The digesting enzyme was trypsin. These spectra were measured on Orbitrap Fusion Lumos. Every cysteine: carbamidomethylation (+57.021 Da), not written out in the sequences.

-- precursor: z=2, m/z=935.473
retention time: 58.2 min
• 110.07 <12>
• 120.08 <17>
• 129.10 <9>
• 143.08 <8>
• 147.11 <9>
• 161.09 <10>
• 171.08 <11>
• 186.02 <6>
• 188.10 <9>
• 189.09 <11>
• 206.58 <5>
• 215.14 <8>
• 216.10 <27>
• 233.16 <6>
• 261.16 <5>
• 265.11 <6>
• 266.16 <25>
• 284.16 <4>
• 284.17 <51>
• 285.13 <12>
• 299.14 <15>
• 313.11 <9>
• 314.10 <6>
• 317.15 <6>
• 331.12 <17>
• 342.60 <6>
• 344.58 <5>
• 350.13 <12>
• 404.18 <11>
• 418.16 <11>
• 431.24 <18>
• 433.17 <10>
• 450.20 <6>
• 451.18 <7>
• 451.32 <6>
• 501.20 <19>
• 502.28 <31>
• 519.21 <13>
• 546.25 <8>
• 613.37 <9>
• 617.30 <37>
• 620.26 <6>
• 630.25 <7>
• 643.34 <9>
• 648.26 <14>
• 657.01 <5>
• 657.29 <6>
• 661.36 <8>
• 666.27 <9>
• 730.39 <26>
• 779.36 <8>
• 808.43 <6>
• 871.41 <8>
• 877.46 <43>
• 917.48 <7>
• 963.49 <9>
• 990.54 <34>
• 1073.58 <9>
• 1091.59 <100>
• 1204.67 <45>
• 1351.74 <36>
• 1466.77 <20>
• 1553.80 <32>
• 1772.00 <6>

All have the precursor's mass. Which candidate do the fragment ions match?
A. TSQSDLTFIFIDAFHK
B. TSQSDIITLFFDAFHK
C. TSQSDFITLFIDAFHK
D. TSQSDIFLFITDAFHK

Final answer: C, TSQSDFITLFIDAFHK.

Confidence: 99%
Identified fragments:
- 110.07: immonium H
- 120.08: immonium F
- 129.10: y1-H2O
- 147.11: y1
- 161.09: a2
- 171.08: b2-H2O
- 188.10: int. SQ-CO
- 189.09: b2
- 215.14: int. IT
- 216.10: int. SQ
- 233.16: int. FI-CO
- 261.16: int. FI
- 266.16: y2-H2O
- 284.17: y2
- 285.13: int. FH
- 299.14: b3-H2O
- 313.11: int. QSD-H2O
- 317.15: b3
- 331.12: int. QSD
- 350.13: int. SDF
- 404.18: b4
- 418.16: int. SQSD
- 431.24: y3
- 501.20: b5-H2O
- 502.28: y4
- 519.21: b5
- 617.30: y5
- 648.26: b6-H2O
- 666.27: b6
- 730.39: y6
- 779.36: b7
- 877.46: y7
- 990.54: y8
- 1073.58: y9-H2O
- 1091.59: y9
- 1204.67: y10
- 1351.74: y11
- 1466.77: y12
- 1553.80: y13